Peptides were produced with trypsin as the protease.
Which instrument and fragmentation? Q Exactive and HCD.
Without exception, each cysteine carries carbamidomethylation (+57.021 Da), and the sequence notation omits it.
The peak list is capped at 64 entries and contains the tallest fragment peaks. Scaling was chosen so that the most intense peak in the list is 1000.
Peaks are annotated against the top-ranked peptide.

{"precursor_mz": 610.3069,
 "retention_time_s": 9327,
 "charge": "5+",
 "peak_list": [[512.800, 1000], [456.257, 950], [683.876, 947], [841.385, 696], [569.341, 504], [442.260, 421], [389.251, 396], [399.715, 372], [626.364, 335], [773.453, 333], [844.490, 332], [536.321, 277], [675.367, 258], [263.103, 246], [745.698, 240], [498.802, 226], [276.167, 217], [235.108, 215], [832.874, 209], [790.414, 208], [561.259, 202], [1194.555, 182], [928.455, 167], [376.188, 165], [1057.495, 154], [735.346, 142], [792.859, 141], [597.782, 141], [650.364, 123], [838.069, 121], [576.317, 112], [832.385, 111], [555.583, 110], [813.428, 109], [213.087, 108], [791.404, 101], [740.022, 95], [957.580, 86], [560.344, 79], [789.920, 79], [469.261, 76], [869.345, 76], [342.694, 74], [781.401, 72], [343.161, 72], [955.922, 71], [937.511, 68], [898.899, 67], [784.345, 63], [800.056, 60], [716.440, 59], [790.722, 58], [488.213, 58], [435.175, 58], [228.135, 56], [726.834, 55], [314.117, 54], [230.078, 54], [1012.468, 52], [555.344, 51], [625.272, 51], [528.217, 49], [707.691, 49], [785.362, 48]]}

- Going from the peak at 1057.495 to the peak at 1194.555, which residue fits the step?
  The spacing of 137.060 matches histidine (H), whose residue mass is 137.059.

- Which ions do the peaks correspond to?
  - int DP, 213.087
- int NL, 228.135
- int ND, 230.078
- int DF-CO, 235.108
- int DF, 263.103
- y2, 276.167
- b5++, 342.694
- int LND, 343.161
- y3, 389.251
- b6++, 399.715
- b7++, 456.257
- int PDFQ, 488.213
- b8++, 512.800
- y4, 536.321
- y13+++, 561.259
- b9++, 569.341
- y9++, 597.782
- int PDFQH, 625.272
- b10++, 626.364
- y5, 650.364
- b11-NH3++, 675.367
- b11++, 683.876
- y11-NH3++, 726.834
- y11++, 735.346
- b18+++, 745.698
- b6-NH3, 781.401
- y12-NH3++, 784.345
- b13++, 789.920
- y12++, 792.859
- b19+++, 800.056
- y6, 813.428
- y13-H2O++, 832.385
- y13-NH3++, 832.874
- b20+++, 838.069
- y13++, 841.385
- y14++, 898.899
- y7, 928.455
- y15++, 955.922
- y16++, 1012.468
- y8, 1057.495
- y9, 1194.555

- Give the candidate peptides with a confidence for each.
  {"RREIENLILNDPDFQHEDYNFLTR": "99%"}

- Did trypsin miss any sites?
  2; cleavage was missed after R1 and R2.

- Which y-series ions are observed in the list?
  y2, y3, y4, y5, y6, y7, y8, y9, y11, y12, y13, y14, y15 and y16.

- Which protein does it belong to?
  Peroxisomal acyl-coenzyme A oxidase 1 (Acox1, Q9R0H0), residues 33 to 56 (other genes whose proteins hold it: 1).

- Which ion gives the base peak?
  Peak m/z 512.800 -> b8++: the first 8 residues (RREIENLI), charge 2+.